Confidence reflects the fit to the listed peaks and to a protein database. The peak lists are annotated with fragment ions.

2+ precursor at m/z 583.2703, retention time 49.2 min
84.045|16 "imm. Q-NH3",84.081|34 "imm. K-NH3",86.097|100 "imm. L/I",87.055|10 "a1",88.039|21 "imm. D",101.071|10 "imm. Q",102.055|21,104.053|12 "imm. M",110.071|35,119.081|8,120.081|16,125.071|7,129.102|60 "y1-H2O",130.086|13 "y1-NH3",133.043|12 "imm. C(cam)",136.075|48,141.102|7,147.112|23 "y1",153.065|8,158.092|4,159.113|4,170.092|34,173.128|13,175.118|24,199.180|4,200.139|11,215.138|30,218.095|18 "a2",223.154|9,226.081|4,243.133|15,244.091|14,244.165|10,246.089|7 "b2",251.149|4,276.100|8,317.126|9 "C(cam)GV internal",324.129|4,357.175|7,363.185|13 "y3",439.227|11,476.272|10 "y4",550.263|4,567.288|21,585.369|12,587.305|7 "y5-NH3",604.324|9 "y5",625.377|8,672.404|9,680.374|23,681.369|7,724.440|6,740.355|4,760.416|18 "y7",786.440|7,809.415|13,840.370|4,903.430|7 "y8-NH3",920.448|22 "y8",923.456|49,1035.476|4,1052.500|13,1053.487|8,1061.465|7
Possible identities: {"NMC(cam)GVQLTDK": "99%"}
Precursor error: -0.6 ppm
Intensity explained: 43%
Bonds covered: 6 of 9
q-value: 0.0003
Organism: Mytilus edulis
Measured neutral mass: 1164.526 Da
Stretches of unproven order: N1-M2, G4-V5, T8-D9

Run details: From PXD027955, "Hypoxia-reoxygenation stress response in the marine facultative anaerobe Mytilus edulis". The sample was taken from Mytilus edulis. Sample conditions: material: digestive gland mitochondria; extract: phosphoprotein enrichment; treatment: hypoxia-reoxygenation (10 min anoxia, 15 min reoxygenation). The protease here was trypsin. Instrument | Q Exactive.